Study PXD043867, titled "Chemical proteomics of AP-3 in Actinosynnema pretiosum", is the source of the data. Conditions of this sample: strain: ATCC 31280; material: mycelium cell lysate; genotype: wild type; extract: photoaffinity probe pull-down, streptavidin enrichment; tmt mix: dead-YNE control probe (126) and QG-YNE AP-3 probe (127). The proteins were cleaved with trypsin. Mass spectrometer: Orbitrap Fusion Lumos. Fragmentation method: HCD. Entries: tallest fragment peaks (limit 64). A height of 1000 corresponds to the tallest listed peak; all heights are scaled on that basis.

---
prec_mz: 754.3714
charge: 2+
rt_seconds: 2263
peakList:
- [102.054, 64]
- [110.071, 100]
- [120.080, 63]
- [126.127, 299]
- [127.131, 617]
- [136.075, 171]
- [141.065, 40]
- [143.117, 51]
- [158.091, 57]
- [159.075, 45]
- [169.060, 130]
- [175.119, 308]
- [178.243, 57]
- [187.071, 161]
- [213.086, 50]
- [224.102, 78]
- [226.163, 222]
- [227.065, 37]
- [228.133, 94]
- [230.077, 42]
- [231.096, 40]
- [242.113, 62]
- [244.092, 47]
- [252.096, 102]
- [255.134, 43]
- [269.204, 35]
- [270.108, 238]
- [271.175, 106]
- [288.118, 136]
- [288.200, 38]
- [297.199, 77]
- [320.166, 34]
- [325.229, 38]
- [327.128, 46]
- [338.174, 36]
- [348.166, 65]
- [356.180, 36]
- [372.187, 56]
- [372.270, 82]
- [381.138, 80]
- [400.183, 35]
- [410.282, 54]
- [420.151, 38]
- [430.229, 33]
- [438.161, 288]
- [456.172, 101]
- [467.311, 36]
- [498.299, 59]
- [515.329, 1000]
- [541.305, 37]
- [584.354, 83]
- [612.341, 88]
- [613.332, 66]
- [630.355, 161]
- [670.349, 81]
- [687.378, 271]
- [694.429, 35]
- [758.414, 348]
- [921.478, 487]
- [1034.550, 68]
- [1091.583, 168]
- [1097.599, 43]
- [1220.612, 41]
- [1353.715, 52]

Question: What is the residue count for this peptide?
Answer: Residues: 15.

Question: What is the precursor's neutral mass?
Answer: A neutral mass of 1506.728 Da follows from (m/z − 1.00728) × 2.

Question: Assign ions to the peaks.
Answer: {"175.119": "y(1) +R", "288.200": "y(2) +L", "515.329": "y(5) +GGL", "630.355": "y(6) +N[Deamidated]", "687.378": "y(7) +G", "758.414": "y(8) +A", "921.478": "y(9) +Y", "1091.583": "y(11) +GL", "187.071": "b(2) +EG", "288.118": "b(3) +T", "158.091": "y(1)-NH3", "271.175": "y(2)-NH3", "498.299": "y(5)-NH3", "613.332": "y(6)-NH3", "670.349": "y(7)-NH3", "169.060": "b(2)-H2O", "270.108": "b(3)-H2O", "456.172": "b(5)-H2O", "102.054": "a(1)", "159.075": "a(2)", "213.086": "internal-TE-H2O", "228.133": "internal-GGL", "230.077": "internal-GN[Deamidated]G", "231.096": "internal-TE", "244.092": "internal-AGN[Deamidated]", "136.075": "imm. Y"}

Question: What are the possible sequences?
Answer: EGTEGLYAGN[Deamidated]GGLLR (confidence 0.99)

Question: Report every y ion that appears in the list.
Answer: y1, y2, y5, y6, y7, y8, y9 and y11.

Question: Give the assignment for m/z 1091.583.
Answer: The peak at m/z 1091.583 is y(11): the last 11 residues (GLYAGNGGLLR), charge 1+.

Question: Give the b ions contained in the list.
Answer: b2 and b3.

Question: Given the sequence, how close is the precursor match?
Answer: By calculation the m/z is 754.3730, which means an error of -2.1 ppm.